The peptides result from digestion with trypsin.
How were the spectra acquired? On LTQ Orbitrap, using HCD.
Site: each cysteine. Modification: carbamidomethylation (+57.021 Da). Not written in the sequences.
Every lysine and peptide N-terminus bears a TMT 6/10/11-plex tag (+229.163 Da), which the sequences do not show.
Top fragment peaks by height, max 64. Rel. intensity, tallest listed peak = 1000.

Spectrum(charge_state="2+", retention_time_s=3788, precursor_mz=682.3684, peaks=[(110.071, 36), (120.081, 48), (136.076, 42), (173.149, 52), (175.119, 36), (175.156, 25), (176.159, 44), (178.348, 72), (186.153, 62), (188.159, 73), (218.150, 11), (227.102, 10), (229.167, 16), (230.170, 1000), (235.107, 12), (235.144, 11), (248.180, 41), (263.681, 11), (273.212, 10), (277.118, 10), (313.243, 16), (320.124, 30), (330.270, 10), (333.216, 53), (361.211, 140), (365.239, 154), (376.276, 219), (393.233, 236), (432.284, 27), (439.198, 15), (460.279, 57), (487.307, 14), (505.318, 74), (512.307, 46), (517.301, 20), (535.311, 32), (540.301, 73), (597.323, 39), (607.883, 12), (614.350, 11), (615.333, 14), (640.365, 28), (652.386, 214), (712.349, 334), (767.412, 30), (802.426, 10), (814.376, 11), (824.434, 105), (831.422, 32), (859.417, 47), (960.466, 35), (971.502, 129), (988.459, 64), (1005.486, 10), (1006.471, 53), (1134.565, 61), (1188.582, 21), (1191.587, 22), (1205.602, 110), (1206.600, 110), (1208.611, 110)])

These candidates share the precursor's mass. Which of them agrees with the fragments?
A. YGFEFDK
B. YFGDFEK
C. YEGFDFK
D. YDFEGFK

Answer: B, YFGDFEK.

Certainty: confident, 99%
Matched peaks:
ion	m/z
y1	376.276
y2	505.318
y3	652.386
y4	767.412
y5	824.434
y6	971.502
b1	393.233
b2	540.301
b3	597.323
b4	712.349
b5	859.417
b6	988.459
y2-H2O	487.307
a1	365.239
a2	512.307
a5	831.422
a6	960.466
int FE	277.118
int FGD	320.124
imm(F)	120.081
imm(Y)	136.076
cleaved tag	230.170